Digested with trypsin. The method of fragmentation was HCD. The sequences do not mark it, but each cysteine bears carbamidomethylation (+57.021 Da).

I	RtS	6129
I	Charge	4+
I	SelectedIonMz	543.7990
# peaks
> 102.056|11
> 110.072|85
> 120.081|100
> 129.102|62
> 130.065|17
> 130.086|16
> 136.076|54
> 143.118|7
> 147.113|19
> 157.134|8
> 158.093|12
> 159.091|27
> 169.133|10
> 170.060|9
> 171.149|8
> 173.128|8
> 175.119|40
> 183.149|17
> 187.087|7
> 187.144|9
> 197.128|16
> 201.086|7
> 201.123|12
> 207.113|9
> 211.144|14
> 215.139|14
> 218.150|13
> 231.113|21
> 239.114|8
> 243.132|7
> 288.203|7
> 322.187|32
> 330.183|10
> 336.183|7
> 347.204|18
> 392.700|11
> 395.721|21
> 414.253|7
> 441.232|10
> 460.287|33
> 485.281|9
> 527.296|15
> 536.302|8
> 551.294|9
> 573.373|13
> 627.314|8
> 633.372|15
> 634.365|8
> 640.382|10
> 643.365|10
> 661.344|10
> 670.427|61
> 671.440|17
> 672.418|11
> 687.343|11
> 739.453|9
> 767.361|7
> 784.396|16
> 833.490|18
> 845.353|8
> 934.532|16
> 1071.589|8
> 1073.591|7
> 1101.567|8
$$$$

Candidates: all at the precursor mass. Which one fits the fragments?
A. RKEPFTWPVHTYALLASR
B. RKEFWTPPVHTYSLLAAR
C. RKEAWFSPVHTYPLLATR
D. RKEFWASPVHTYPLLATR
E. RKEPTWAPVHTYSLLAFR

It's C: RKEAWFSPVHTYPLLATR. Tally of matched b and y ions: 2 for A, 2 for B, 15 for C, 13 for D and 3 for E.

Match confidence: 99%
Peak annotations:
102.06  imm E
110.07  imm H
120.08  imm F
136.08  imm Y
158.09  y1-NH3+
159.09  imm W
169.13  int. PV-CO
175.12  y1+
183.15  int. PL-CO
197.13  int. PV
201.09  int. EA
211.14  int. PL
239.11  int. HT
330.18  y3-NH3+
336.18  b5++
347.20  y3+
414.25  b3+
460.29  y4+
485.28  b4+
527.30  y9-H2O++
536.30  y9++
551.29  b9++
573.37  y5+
634.37  y11++
661.34  b11-H2O++
670.43  y6+
833.49  y7+
934.53  y8+
1071.59  y9+
1073.59  a9+
1101.57  b9+